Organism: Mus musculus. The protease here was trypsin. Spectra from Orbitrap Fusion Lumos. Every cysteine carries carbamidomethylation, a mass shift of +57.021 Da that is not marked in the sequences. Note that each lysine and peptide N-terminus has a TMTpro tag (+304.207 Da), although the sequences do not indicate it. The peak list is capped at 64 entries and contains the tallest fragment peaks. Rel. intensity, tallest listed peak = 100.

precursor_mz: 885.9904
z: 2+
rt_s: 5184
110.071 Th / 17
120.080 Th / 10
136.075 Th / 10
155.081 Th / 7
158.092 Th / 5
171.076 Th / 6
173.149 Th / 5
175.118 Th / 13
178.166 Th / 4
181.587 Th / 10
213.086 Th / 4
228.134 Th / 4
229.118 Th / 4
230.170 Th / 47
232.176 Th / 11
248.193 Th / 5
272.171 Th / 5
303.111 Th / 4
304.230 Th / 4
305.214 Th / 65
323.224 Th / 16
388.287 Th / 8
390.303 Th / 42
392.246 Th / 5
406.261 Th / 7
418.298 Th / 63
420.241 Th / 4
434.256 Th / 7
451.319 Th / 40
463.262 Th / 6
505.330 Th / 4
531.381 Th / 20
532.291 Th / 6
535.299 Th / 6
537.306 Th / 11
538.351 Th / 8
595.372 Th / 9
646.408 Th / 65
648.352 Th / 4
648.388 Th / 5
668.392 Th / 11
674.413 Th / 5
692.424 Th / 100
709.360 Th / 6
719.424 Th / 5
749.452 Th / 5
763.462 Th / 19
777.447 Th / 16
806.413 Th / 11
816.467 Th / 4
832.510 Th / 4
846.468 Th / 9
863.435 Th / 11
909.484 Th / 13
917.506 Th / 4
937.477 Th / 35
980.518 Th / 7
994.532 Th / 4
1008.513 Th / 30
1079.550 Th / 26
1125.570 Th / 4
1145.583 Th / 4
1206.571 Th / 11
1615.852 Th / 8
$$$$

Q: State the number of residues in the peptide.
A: A total of 11 residues.

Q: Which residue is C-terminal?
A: Lysine, i.e. K.

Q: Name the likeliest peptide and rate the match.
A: ILDMCAAPGSK 99%

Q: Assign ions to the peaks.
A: 451.319 -> y1; 538.351 -> y2; 595.372 -> y3; 692.424 -> y4; 763.462 -> y5; 994.532 -> y7; 1125.570 -> y8; 418.298 -> b1; 531.381 -> b2; 646.408 -> b3; 777.447 -> b4; 937.477 -> b5; 1008.513 -> b6; 1079.550 -> b7; 674.413 -> y4-H2O; 390.303 -> a1; 749.452 -> a4; 909.484 -> a5; 980.518 -> a6; 155.081 -> int. PG; 229.118 -> int. LD; 303.111 -> int. CAA; 305.214 -> intact tag

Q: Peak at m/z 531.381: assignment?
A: The peak at m/z 531.381 is assigned to b2, which represents the first 2 residues (IL), charge 1+.

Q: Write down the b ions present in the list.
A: b1, b2, b3, b4, b5, b6 and b7.